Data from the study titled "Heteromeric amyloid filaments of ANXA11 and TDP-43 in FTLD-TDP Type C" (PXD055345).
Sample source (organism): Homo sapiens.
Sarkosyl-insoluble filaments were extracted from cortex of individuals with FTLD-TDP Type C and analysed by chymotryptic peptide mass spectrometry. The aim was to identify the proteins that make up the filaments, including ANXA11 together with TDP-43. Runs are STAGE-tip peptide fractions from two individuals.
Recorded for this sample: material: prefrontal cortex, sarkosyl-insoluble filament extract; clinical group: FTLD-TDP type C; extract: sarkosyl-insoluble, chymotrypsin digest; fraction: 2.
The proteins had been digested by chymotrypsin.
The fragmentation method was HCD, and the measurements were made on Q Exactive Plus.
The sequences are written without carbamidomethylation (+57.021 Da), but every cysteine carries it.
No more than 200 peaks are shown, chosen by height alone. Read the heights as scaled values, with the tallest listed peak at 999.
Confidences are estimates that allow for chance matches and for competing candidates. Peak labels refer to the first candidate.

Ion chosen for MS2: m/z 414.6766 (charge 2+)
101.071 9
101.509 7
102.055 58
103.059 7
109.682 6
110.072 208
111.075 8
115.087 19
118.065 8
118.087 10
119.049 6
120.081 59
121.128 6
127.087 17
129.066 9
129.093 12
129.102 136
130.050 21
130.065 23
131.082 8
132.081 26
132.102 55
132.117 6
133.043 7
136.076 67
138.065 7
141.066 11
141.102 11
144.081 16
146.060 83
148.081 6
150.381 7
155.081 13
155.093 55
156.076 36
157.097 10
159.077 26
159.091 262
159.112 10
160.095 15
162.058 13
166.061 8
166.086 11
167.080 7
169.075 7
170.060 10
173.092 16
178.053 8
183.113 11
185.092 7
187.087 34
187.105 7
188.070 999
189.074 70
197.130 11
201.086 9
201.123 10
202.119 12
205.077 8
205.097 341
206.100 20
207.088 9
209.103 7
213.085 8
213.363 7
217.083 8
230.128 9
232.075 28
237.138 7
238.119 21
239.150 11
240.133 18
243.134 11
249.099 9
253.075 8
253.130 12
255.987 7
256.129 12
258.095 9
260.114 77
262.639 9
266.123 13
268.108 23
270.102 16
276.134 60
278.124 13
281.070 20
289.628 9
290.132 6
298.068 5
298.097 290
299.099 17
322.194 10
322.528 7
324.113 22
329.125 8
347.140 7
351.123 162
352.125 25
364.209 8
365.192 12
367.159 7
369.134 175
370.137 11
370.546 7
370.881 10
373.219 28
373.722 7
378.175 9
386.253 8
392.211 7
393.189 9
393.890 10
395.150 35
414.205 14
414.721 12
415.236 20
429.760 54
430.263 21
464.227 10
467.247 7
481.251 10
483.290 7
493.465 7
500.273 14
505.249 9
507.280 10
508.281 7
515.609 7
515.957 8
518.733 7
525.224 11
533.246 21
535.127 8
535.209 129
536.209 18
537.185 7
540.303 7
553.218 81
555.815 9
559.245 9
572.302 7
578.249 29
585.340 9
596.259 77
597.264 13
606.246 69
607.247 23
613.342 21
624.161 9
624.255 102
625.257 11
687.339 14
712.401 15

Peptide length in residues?
Residue count: 7.

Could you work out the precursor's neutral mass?
Neutral mass: 827.339 Da; formula: (m/z − 1.00728) × 2.

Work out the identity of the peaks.
205.097 y1 +W, 276.134 y2 +A, 298.097 b2 +HC, 369.134 b3 +A, 553.218 b5 +PS, 624.255 b6 +A, 187.087 y1-H2O, 351.123 b3-H2O, 535.209 b5-H2O, 268.108 b5-H2O++, 606.246 b6-H2O, 270.102 a2, 525.224 a5, 596.259 a6, 131.082 internal-SA-CO, 141.066 internal-SA-H2O, 157.097 internal-PS-CO, 159.077 internal-SA, 167.080 internal-PS-H2O, 185.092 internal-PS, 232.075 internal-CA, 238.119 internal-APS-H2O, 256.129 internal-APS, 329.125 internal-CAP, 110.072 imm H, 133.043 imm C(cam), 159.091 imm W, 111.075 imm H M+1, 160.095 imm W M+1, 206.100 y1 M+1, 299.099 b2 M+1, 352.125 b3-H2O M+1, 370.137 b3 M+1, 536.209 b5-H2O M+1, 597.264 a6 M+1, 607.247 b6-H2O M+1, 625.257 b6 M+1

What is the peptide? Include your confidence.
HCAPSAW, secure, 98%

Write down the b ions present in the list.
b2, b3, b5 and b6.